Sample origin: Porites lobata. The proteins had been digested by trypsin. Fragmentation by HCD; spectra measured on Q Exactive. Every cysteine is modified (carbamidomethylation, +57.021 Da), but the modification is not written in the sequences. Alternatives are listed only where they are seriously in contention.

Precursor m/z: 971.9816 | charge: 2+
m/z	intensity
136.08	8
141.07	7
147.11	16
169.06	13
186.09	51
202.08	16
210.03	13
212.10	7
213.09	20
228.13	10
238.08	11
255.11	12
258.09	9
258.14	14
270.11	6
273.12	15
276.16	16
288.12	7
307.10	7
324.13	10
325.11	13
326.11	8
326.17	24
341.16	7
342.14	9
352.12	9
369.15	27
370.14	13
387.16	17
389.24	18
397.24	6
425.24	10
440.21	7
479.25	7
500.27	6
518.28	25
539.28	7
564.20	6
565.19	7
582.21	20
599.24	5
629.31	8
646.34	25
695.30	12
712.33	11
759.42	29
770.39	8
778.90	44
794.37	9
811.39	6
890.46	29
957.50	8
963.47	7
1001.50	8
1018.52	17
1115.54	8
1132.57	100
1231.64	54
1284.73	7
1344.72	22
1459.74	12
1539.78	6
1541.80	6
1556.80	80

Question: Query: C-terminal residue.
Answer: Residue: lysine (K).

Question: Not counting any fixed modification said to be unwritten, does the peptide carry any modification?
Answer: No.

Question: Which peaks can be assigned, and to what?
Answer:
y1 147.11
b2-NH3 169.06
b2 186.09
int. NS 202.08
int. NP 212.10
int. PD 213.09
b3-H2O 255.11
y2-H2O 258.14
b3 273.12
y2 276.16
int. PDL 326.17
b4-H2O 369.15
b4-NH3 370.14
b4 387.16
y3 389.24
int. PDLV 425.24
int. NPDL 440.21
y4-H2O 500.27
y4 518.28
int. PDLVN 539.28
b6-NH3 582.21
b6 599.24
y5-NH3 629.31
y5 646.34
b7-NH3 695.30
b7 712.33
y6 759.42
y13-NH3++ 770.39
y13++ 778.90
b8-NH3 794.37
b8 811.39
y7 890.46
p-NH3++ 963.47
y8-NH3 1001.50
y8 1018.52
y9-NH3 1115.54
y9 1132.57
y10 1231.64
y11 1344.72
y12 1459.74
y13-NH3 1539.78
y13 1556.80

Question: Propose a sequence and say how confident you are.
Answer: ANSNPDLVNQMLQELEK (0.99)

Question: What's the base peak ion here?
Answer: m/z 1132.57 is y9: the last 9 residues (NQMLQELEK), charge 1+.

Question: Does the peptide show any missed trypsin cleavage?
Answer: None.